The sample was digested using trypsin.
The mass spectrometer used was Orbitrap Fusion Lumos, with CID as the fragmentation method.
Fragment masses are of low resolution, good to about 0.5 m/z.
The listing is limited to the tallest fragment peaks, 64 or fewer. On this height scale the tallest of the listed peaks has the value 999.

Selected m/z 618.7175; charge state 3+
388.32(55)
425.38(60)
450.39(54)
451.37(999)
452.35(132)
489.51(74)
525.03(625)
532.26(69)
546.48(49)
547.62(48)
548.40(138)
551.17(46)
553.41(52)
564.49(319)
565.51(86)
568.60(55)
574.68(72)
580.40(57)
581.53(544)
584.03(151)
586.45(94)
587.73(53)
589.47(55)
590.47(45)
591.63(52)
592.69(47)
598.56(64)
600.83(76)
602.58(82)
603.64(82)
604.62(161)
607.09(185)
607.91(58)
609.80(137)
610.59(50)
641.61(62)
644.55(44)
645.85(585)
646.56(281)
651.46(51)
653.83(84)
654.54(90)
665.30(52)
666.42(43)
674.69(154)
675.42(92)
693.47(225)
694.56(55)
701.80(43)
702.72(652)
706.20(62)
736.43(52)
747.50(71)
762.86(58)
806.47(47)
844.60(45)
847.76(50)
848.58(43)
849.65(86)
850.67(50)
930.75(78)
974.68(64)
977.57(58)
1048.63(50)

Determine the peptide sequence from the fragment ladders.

The precursor at m/z 618.7175 with charge 3+ has a neutral mass of 1853.131 Da.

y series, read from the C-terminus, starting from water plus a proton (19.018):
y1 451.37: +432.35 = K(+304.21)
y2 564.49: +113.12 = L/I
y3 693.47: +128.98 = E
y4 806.47: +113.00 = L/I
Taking the last y ion from MH+ leaves 1047.67 = an unassigned stretch

Here is the b series, read from the N-terminus and starting from a proton (1.007):
b2 532.26: +531.25 = perhaps A + R, or L/I + N, or Q + V, after taking off the terminal +304.21 (order unknown)
b3 589.47: +57.21 = G
b4 736.43: +146.96 = F
b5 849.65: +113.22 = L/I
b6 977.57: +127.92 = Q
b7 1048.63: +71.06 = A

The steps fix <531.25>GFLQALELK[TMTpro], where a mass stands for residues that they leave open. L = Leu or Ile.

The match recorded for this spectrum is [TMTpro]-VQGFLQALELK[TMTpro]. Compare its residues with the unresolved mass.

[TMTpro]-VQ accounts for the 531.25 gap (calc. 531.334).
Total: 1853.127 Da calculated, 1853.131 Da from the precursor.

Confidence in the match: near certain
Fragment annotation:
| m/z | ion |
|---|---|
| 451.37 | y1 +K[TMTpro] |
| 564.49 | y2 +L |
| 693.47 | y3 +E |
| 806.47 | y4 +L |
| 532.26 | b2 +[TMTpro]-VQ |
| 589.47 | b3 +G |
| 736.43 | b4 +F |
| 849.65 | b5 +L |
| 977.57 | b6 +Q |
| 1048.63 | b7 +A |
| 525.03 | b7^2 |
| 581.53 | b8^2 +L |
| 645.85 | b9^2 +E |
| 702.72 | b10^2 +L |
| 675.42 | y3-H2O |
| 452.35 | y1 13C |
| 565.51 | y2 13C |
| 694.56 | y3 13C |
| 850.67 | b5 13C |